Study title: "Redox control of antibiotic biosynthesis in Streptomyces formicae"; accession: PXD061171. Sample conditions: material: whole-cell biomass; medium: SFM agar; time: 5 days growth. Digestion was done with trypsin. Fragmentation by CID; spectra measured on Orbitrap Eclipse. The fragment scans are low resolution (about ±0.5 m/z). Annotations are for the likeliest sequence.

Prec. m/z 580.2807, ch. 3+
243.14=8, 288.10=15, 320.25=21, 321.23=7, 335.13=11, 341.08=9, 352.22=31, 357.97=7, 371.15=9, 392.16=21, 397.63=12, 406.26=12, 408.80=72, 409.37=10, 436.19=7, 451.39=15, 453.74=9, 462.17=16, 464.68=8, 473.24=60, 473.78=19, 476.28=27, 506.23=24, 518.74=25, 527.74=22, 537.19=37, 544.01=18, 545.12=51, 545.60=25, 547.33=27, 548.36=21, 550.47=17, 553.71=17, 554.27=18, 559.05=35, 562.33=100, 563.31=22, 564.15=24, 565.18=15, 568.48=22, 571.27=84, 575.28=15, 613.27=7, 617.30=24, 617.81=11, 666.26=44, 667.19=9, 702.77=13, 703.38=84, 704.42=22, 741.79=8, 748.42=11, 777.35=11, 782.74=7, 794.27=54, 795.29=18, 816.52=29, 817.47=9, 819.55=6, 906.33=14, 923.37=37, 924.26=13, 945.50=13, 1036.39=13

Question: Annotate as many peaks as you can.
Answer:
335.13: y2
392.16: y3
506.23: y4
666.26: y5
794.27: y6
397.63: y6++
923.37: y7
462.17: y7++
1036.39: y8
518.74: y8++
476.28: b2
575.28: b3
703.38: b4
352.22: b4++
816.52: b5
408.80: b5++
945.50: b6
473.24: b6++
537.19: b7++
617.30: b8++
702.77: b10++
782.74: b11++
906.33: y7-NH3
547.33: a3
667.19: y5 isotope
704.42: b4 isotope
795.29: y6 isotope
817.47: b5 isotope
924.26: y7 isotope

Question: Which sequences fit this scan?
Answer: [TMTpro]-NGVQIEQC[Carbamidomethyl]NGC[Carbamidomethyl]R
Confidence: confident, 99%
Alternative assignments: none close